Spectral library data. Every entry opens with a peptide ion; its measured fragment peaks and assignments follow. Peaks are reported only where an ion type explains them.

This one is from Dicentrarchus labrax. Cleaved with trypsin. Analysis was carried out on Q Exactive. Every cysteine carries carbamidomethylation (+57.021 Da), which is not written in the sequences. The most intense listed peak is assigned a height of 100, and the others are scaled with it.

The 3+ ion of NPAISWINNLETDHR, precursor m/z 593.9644
159.092:34.30 [imm W]
169.097:13.90 [int(PA)]
175.119:25.00 [y1]
195.077:21.28 [b2-NH3]
212.103:39.14 [b2]
246.124:13.51 [int(SW-CO)]
266.113:22.74 [b3-NH3]
274.118:21.44 [int(SW)]
283.140:23.89 [b3]
312.178:100.00 [y2]
528.254:28.25 [y4]
651.328:13.64 [b6-H2O]
657.295:55.13 [y5]
770.377:17.96 [y6]
884.421:16.48 [y7]
981.441:12.54 [y8-NH3]
998.465:35.86 [y8]
ID confidence: 0.99

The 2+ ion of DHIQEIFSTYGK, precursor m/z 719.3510
110.071:16.83 [imm H]
120.081:32.91 [imm F]
129.103:20.51 [y1-H2O]
130.086:9.76 [y1-NH3]
136.076:32.30 [imm Y]
147.113:15.04 [y1]
186.124:7.08 [y2-H2O]
204.135:20.34 [y2]
225.098:15.92 [a2]
235.083:8.86 [b2-H2O]
253.093:100.00 [b2]
338.182:8.59 [a3]
366.177:31.52 [b3]
367.199:11.71 [y3]
468.245:7.62 [y4]
494.237:7.55 [b4]
555.278:10.98 [y5]
623.279:7.75 [b5]
702.349:13.23 [y6]
736.358:11.63 [b6]
815.427:10.78 [y7]
944.469:9.89 [y8]
1055.499:6.50 [y9-NH3]
1056.501:7.33 [y9-NH3 M+1]
1072.523:10.61 [y9]
1185.605:8.70 [y10]
ID confidence: 0.99

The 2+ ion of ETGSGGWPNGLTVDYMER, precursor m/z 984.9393
136.076:4.38 [imm Y]
159.077:6.82 [int(TG)]
159.092:13.48 [imm W]
175.119:11.66 [y1]
471.183:11.90 [b6-H2O]
598.265:16.41 [y4]
657.262:12.05 [b7-H2O]
675.279:4.50 [b7]
713.293:11.68 [y5]
812.361:7.43 [y6]
913.410:14.22 [y7]
1083.513:10.32 [y9]
1197.560:9.06 [y10]
1276.599:6.23 [y11-H2O]
1277.585:9.83 [y11-NH3]
1294.609:100.00 [y11]
ID confidence: 0.99

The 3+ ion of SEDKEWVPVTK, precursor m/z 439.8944
102.055:13.18 [imm E]
129.102:50.29 [y1-H2O]
130.086:15.17 [y1-NH3]
147.113:24.18 [y1]
159.092:22.90 [imm W]
169.133:33.67 [int(VP-CO)]
189.087:58.45 [a2]
197.128:29.20 [int(VP)]
201.123:7.87 [int(VT)]
217.082:25.73 [b2]
222.644:32.59 [y4++]
230.150:18.25 [y2-H2O]
244.129:10.30 [int(DK)]
248.160:78.81 [y2]
298.176:20.59 [int(PVT)]
347.228:17.13 [y3]
373.171:9.13 [int(EDK)]
426.269:8.15 [y4-H2O]
444.281:100.00 [y4]
460.203:7.07 [b4]
559.250:9.81 [int(DKEW)]
571.236:12.05 [b5-H2O]
589.246:18.24 [b5]
747.330:9.06 [a6]
775.325:25.63 [b6]
ID confidence: 0.99